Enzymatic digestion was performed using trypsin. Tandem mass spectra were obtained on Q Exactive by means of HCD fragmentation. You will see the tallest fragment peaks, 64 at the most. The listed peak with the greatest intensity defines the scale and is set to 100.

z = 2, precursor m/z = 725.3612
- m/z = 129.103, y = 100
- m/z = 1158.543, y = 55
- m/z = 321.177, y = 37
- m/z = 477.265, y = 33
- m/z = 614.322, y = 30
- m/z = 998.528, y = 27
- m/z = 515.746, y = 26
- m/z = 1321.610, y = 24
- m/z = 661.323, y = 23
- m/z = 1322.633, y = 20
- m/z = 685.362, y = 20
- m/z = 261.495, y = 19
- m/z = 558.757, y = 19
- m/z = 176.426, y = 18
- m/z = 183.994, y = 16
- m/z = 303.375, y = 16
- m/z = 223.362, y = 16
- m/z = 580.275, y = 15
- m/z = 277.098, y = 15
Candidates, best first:
1) KYC[+57.0215]AEIAHGVSSK, 0.99
Chemical formula: C62H100N18O20S | Mass error: -0.2 ppm | Share of listed intensity explained: 71% | Bond coverage: 8 of 12 | Observed mass: 1448.708 Da
Peak labels: 321.177 = y3, 477.265 = y5, 614.322 = y6, 685.362 = y7, 998.528 = y10, 1158.543 = y11, 1321.610 = y12, 661.323 = y12++, 515.746 = b9++, 129.103 = y1-H2O